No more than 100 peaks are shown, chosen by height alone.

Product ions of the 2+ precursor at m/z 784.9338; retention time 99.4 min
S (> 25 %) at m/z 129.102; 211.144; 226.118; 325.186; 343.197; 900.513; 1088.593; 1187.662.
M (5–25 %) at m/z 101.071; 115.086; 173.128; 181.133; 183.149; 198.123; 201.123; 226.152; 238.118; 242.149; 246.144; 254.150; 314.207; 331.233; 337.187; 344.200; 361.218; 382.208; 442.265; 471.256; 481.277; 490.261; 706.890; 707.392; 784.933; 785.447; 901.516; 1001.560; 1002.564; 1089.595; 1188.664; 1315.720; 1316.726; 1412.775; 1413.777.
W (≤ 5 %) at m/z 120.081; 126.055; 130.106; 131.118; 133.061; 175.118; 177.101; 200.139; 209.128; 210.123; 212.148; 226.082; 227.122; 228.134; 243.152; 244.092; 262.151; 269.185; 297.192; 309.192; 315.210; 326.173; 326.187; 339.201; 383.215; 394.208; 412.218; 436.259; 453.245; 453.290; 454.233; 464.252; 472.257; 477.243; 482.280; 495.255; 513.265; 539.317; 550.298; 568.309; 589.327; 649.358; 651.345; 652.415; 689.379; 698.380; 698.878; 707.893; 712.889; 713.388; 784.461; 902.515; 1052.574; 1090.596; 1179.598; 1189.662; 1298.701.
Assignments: 175.118 [y1+ +R] | 262.151 [y2+ +S] | 361.218 [y3+ +V] | 490.261 [y4+ +E] | 589.327 [y5+ +V] | 900.513 [y8+ +PTL] | 1001.560 [y9+ +T] | 1088.593 [y10+ +S] | 1187.662 [y11+ +V] | 1315.720 [y12+ +Q] | 1412.775 [y13+ +P] | 706.890 [y13++] | 254.150 [b2+ +(cam)-VP] | 382.208 [b3+ +Q] | 481.277 [b4+ +V] | 568.309 [b5+ +S] | 1298.701 [y12-NH3+] | 649.358 [y12-H2O++] | 698.380 [y13-NH3++] | 464.252 [b4-NH3+] | 550.298 [b5-H2O+] | 651.345 [b6-H2O+] | 129.102 [a1+] | 226.152 [a2+] | 784.933 [precursor++] | 198.123 [internal-PQ-CO] | 200.139 [internal-QV-CO] | 226.118 [internal-PQ] | 228.134 [internal-QV] | 314.207 [internal-TLV] | 325.186 [internal-PQV] | 412.218 [internal-PQVS] | 513.265 [internal-PQVST] | 101.071 [immonium Q] | 130.106 [a1+ isotope] | 227.122 [internal-PQ isotope] | 315.210 [internal-TLV isotope] | 326.187 [internal-PQV isotope] | 383.215 [b3+ isotope] | 482.280 [b4+ isotope] | 698.878 [y13-NH3++ isotope] | 707.392 [y13++ isotope] | 707.893 [y13++ 2nd isotope] | 901.516 [y8+ isotope] | 902.515 [y8+ 2nd isotope] | 1002.564 [y9+ isotope] | 1089.595 [y10+ isotope] | 1090.596 [y10+ 2nd isotope] | 1188.664 [y11+ isotope] | 1189.662 [y11+ 2nd isotope] | 1316.726 [y12+ isotope] | 1413.777 [y13+ isotope]
Assignment: (cam)-VPQVSTPTLVEVSR
Confidence: 80%
Measured neutral mass: 1567.853 Da

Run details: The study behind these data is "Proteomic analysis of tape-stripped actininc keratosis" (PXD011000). This one is from Homo sapiens. Experimental condition: material: skin stratum corneum (tape strip); clinical group: normal skin. Proteins were digested with trypsin. How were the spectra acquired? On Q Exactive, using HCD.